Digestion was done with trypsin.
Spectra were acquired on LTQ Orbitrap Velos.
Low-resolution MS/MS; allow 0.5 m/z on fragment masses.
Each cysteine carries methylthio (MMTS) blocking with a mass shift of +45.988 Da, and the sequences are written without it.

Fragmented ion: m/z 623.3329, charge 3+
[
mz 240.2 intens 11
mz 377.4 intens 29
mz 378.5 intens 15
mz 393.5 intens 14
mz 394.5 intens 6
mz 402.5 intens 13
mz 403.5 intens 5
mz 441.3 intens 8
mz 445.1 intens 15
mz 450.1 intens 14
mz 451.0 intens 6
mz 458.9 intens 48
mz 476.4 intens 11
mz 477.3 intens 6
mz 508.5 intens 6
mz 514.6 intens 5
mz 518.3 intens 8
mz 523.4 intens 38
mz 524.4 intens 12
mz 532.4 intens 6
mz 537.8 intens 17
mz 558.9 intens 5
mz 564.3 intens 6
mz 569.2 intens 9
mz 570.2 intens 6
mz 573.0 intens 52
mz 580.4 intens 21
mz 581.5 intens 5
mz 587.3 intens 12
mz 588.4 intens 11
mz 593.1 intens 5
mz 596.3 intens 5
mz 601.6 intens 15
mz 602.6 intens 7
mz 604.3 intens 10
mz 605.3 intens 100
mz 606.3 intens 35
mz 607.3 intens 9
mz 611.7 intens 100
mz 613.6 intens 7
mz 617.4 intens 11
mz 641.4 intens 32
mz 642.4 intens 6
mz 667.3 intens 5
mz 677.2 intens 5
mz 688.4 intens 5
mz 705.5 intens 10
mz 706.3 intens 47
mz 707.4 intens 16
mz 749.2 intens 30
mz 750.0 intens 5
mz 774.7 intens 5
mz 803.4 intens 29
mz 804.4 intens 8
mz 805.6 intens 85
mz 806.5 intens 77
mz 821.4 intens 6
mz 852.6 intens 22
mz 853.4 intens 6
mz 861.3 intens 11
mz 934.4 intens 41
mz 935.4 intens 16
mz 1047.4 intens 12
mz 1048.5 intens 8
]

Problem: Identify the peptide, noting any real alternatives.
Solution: EKNSKPHIEVSTSQGVK
Estimated probability: 99%

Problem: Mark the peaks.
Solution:
240.2,b2-H2O
518.3,y5
523.4,b9-H2O 2+
532.4,b9 2+
537.8,y15 3+
569.2,b5-H2O
580.4,y16 3+
587.3,b5
617.4,parent-H2O 3+
641.4,y12 2+
688.4,y7-H2O
705.5,y13 2+
706.3,y7
707.4,y7 isotope
749.2,y14 2+
805.6,y15 2+
821.4,b7
852.6,b16-H2O 2+
934.4,y9 or b8
1047.4,y10
1048.5,y10 isotope

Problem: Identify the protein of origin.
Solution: Endoplasmic reticulum chaperone BIP (grp78, A0A0S2RSU1), residues 123 to 139; the same sequence is also encoded elsewhere (other genes: 1).

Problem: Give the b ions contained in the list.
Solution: b5, b7 and b9.

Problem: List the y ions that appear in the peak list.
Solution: y5, y7, y10, y12, y13, y14, y15 and y16.

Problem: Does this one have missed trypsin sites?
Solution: The chain stayed uncut after K2, which makes 1.